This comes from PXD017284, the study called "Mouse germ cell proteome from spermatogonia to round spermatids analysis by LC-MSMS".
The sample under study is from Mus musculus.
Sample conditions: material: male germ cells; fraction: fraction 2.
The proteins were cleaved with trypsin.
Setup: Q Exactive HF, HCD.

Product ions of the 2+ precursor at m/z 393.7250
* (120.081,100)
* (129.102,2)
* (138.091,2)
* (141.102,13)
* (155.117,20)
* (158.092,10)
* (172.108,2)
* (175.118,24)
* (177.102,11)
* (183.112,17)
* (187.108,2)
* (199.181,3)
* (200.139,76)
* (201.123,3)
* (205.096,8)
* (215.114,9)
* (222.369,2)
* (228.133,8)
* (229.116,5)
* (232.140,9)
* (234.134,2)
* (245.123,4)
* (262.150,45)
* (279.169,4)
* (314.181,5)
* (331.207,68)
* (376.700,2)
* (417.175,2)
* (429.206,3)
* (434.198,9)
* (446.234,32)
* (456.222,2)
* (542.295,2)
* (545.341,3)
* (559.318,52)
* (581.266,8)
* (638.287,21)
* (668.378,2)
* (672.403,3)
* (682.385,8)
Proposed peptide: NIIDVGR (confident)
Elemental formula: C33H59N11O11
Matched intensity: 51%
Backbone bonds with an ion: 6 of 6
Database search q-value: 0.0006
Order not fixed by the main ion series: none
Peak assignments:
* (120.081,100) <?>
* (129.102,2) <?>
* (138.091,2) <?>
* (141.102,13) <?>
* (155.117,20) <?>
* (158.092,10) <y1-NH3>
* (172.108,2) <?>
* (175.118,24) <y1>
* (177.102,11) <?>
* (183.112,17) <?>
* (187.108,2) <?>
* (199.181,3) <?>
* (200.139,76) <a2>
* (201.123,3) <int ID-CO>
* (205.096,8) <?>
* (215.114,9) <y2-NH3>
* (222.369,2) <?>
* (228.133,8) <b2>
* (229.116,5) <int ID>
* (232.140,9) <y2>
* (234.134,2) <?>
* (245.123,4) <?>
* (262.150,45) <?>
* (279.169,4) <?>
* (314.181,5) <y3-NH3>
* (331.207,68) <y3>
* (376.700,2) <?>
* (417.175,2) <?>
* (429.206,3) <y4-NH3>
* (434.198,9) <?>
* (446.234,32) <y4>
* (456.222,2) <?>
* (542.295,2) <y5-NH3>
* (545.341,3) <?>
* (559.318,52) <y5>
* (581.266,8) <?>
* (638.287,21) <?>
* (668.378,2) <?>
* (672.403,3) <y6>
* (682.385,8) <?>